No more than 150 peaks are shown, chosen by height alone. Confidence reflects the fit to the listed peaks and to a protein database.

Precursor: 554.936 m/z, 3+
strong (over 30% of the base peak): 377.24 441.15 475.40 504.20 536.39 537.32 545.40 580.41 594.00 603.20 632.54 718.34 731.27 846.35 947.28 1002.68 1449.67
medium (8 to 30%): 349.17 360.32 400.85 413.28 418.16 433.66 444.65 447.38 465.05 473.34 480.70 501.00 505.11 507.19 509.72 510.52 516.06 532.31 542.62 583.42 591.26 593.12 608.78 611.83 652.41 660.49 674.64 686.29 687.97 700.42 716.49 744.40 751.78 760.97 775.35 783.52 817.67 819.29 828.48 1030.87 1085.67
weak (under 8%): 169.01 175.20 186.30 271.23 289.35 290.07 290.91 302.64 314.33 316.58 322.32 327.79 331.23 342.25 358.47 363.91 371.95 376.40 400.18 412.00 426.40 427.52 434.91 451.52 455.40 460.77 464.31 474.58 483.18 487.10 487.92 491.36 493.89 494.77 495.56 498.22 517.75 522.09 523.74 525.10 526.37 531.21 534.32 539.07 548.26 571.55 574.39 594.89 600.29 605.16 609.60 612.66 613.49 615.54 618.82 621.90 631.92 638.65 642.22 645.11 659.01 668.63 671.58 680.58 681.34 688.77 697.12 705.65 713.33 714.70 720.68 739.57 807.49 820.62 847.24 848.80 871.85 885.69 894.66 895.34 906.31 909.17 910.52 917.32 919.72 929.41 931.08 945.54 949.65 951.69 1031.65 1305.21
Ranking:
- AAAGGLGGYGAGQQGSGQR (99%)
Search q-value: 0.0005; Measured neutral mass: 1661.786 Da; Cleavage: one end was not made by the enzyme
Ions assigned: 504.20: y5 | 441.15: b6 | 846.35: b11 | 580.41: b14^2 | 537.32: b8-18 | 1449.67: y16 | 632.54: y6 | 718.34: b9 | 360.32: y3 | 760.97: y17^2 | 611.83: y13^2 | 516.06: b13^2 | 608.78: b15^2 | 447.38: y4 | 716.49: y16-18^2 | 652.41: b16^2 | 775.35: b10 | 583.42: y12^2 | 700.42: b9-18 | 473.34: y10^2 | 505.11: y5+i | 687.97: y15-18^2 | 828.48: b11-18 | 444.65: y9^2 | 507.19: b13-18^2 | 413.28: a6 | 945.54: y10 | 498.22: b7 | 271.23: b4 | 175.20: y1 | 847.24: b11+i

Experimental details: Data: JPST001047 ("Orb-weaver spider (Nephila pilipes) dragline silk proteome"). The sample originates from Nephila pilipes. Peptides were produced with trypsin as the protease. MS/MS acquired on LTQ Orbitrap. Fragments were measured at unit resolution, so match them within 0.5 m/z.